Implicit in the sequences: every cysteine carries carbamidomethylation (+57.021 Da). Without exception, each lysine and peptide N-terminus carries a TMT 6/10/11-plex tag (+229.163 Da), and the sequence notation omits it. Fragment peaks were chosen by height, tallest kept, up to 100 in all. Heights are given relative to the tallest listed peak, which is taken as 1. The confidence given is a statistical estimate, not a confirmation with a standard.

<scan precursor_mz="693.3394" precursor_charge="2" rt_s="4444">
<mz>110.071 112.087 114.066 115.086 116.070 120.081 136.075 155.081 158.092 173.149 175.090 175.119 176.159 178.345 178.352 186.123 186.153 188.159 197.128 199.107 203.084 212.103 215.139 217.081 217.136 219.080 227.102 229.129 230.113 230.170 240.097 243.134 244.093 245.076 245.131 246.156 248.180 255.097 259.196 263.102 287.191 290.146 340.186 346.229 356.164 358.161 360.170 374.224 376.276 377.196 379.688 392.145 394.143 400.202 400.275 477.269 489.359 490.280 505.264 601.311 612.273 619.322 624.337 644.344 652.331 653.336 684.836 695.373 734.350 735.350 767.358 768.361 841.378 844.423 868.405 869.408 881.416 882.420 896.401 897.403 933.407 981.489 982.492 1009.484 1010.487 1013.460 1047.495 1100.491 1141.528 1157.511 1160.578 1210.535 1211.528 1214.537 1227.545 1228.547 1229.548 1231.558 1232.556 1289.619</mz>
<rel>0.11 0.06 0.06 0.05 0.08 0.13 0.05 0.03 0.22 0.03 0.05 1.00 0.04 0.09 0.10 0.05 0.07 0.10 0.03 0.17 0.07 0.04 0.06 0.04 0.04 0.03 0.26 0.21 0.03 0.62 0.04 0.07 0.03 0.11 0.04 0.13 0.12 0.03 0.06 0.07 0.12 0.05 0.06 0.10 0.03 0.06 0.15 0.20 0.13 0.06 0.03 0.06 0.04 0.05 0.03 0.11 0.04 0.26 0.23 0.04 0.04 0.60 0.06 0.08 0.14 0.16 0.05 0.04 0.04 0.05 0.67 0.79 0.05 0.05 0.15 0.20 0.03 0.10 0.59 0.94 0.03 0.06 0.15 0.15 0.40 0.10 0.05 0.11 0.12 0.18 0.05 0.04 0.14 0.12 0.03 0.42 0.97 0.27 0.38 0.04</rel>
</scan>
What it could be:
1. GSMFDELMAR (99%)
Calculated monoisotopic mass: 1384.6682 Da
Mass error: -2.8 ppm
Bonds covered: 9 of 9
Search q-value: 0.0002
Protein: Nesprin-2 (SYNE2, Q8WXH0)
Protein positions: 777-786
Organism: Homo sapiens
Neutral mass: 1384.664 Da
Ions assigned: 175.119 = y1+ | 246.156 = y2+ | 377.196 = y3+ | 490.280 = y4+ | 619.322 = y5+ | 734.350 = y6+ | 881.416 = y7+ | 287.191 = b1+ | 374.224 = b2+ | 505.264 = b3+ | 652.331 = b4+ | 767.358 = b5+ | 896.401 = b6+ | 1009.484 = b7+ | 158.092 = y1-NH3+ | 229.129 = y2-NH3+ | 360.170 = y3-NH3+ | 601.311 = y5-H2O+ | 259.196 = a1+ | 346.229 = a2+ | 477.269 = a3+ | 624.337 = a4+ | 868.405 = a6+ | 981.489 = a7+ | 358.161 = internal DEL | 392.145 = internal FDE | 394.143 = internal MFD | 112.087 = Imm-R-NH3 | 120.081 = Imm-F | 230.170 = intact tag

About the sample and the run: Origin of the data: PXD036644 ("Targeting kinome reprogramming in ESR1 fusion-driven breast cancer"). Organisms in this study: Homo sapiens and Mus musculus. Experimental condition: material: patient-derived xenograft tumor; clinical group: ER-positive breast cancer; fraction: 04. The protease here was trypsin. Mass spectrometer LTQ Orbitrap, fragmentation HCD.